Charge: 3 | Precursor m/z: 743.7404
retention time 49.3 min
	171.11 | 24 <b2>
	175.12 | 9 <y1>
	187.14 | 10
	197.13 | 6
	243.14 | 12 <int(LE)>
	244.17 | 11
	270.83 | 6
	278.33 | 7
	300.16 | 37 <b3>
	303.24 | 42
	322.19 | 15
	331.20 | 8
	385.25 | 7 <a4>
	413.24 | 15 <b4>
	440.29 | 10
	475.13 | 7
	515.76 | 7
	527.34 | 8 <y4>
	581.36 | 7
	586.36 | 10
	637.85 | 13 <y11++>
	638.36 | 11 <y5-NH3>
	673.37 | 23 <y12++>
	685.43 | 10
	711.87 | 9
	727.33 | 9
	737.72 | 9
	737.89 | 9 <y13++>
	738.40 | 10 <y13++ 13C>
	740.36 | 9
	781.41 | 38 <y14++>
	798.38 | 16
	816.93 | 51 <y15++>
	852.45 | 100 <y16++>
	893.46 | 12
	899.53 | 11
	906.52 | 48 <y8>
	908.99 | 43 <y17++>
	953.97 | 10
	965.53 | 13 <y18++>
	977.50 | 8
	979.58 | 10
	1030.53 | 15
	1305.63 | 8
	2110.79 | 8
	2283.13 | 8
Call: GLELLAASEAPRDPPGQAK[Propionyl]PR (more likely than not, 80%); something else (less likely, 20%)

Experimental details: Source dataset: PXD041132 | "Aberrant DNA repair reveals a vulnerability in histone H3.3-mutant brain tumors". Derived from Homo sapiens. Conditions of this sample: run type: blank. Digestion was done with trypsin. For these measurements the instrument was Q Exactive HF and fragmentation was done by HCD.